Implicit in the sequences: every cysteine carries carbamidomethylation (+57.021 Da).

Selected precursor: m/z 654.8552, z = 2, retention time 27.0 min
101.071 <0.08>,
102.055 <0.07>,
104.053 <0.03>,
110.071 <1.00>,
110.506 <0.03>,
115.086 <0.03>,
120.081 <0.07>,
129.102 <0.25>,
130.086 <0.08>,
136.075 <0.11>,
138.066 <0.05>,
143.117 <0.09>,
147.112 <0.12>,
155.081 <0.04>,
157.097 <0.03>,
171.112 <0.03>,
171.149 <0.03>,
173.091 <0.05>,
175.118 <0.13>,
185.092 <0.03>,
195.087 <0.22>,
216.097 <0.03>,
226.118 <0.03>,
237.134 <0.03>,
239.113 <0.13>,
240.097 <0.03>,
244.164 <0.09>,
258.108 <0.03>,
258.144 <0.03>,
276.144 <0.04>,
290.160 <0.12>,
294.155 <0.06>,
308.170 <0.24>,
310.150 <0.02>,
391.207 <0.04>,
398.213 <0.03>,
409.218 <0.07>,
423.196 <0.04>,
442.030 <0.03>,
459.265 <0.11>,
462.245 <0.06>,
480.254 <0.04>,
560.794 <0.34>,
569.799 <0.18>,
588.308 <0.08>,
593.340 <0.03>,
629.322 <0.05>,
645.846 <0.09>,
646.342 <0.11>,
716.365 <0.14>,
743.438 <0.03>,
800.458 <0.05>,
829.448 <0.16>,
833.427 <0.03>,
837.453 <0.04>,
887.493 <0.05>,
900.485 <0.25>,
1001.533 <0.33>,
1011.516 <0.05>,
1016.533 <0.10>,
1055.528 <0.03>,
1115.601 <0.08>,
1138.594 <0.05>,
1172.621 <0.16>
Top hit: AVHTAIQEGINR
Estimated confidence: near certain
Lower-ranked matches: none
Mods: none
Calculated monoisotopic mass: 1307.6946 Da
Explained intensity: 66%
Residues whose order the peaks leave open: A1-V2, G9-N11
Ions assigned: 101.071 [Imm-Q] | 102.055 [Imm-E] | 110.071 [Imm-H] | 143.117 [a2] | 155.081 [int TA-H2O] | 171.112 [b2] | 173.091 [int TA] | 175.118 [y1] | 237.134 [int VH] | 239.113 [int HT] | 240.097 [int QE-H2O] | 258.108 [int QE] | 290.160 [b3-H2O] | 308.170 [b3] | 310.150 [int HTA] | 391.207 [b4-H2O] | 409.218 [b4] | 459.265 [y4] | 462.245 [b5-H2O] | 480.254 [b5] | 560.794 [y10-H2O++] | 569.799 [y10++] | 588.308 [y5] | 593.340 [b6] | 645.846 [parent-H2O++] | 646.342 [parent-NH3++] | 716.365 [y6] | 829.448 [y7] | 900.485 [y8] | 1001.533 [y9] | 1138.594 [y10]

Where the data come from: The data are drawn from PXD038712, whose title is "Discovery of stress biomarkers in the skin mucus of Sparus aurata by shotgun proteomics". The analysed material came from Sparus aurata. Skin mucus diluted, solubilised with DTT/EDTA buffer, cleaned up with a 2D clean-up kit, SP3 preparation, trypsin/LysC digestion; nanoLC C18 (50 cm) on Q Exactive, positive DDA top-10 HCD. Conditions of this sample: material: skin mucus; treatment: hypoxia. Digest: trypsin. Data were collected on Q Exactive.